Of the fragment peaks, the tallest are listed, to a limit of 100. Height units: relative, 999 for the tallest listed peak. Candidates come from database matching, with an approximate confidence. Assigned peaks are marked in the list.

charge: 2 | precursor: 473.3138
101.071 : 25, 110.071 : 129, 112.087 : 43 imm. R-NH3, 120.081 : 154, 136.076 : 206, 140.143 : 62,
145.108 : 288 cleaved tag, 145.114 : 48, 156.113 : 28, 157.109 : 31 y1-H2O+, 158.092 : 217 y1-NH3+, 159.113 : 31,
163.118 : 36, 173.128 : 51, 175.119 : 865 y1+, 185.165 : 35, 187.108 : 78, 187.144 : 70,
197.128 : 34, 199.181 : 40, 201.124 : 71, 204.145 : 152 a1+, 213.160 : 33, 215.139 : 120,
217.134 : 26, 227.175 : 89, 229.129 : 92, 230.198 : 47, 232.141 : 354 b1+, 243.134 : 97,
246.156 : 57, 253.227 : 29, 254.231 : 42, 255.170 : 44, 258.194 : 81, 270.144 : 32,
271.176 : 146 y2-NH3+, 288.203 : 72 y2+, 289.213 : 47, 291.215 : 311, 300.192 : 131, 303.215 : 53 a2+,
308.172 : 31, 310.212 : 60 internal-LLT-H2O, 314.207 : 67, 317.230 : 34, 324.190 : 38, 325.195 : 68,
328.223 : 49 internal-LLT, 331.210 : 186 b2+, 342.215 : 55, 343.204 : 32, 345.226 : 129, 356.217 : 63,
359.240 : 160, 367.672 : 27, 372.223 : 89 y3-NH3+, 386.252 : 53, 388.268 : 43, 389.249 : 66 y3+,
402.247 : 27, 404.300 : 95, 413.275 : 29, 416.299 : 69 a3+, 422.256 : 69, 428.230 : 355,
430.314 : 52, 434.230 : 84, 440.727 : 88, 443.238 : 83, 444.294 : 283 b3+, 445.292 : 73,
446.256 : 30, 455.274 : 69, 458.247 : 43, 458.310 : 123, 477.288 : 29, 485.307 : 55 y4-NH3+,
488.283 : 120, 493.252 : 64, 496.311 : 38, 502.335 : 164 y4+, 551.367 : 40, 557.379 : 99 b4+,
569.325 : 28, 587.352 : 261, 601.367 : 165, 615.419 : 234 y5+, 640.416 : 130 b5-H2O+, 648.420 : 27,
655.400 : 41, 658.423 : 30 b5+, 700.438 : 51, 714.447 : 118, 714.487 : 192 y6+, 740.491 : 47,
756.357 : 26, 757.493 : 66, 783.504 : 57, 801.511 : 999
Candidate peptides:
* (itraq4)-SVLLTLR (prob. 0.99)
Modifications: an iTRAQ 4-plex tag on the N-terminus
Mass error: -1.1 ppm
Cleavages seen: 6 of 6
Stretches of unproven order: none

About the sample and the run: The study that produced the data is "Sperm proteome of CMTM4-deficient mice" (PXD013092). Source organism: Mus musculus. The sample: material: sperm; itraq mix: Cmtm4 knockout and wild type. Enzyme: trypsin. Run on Q Exactive.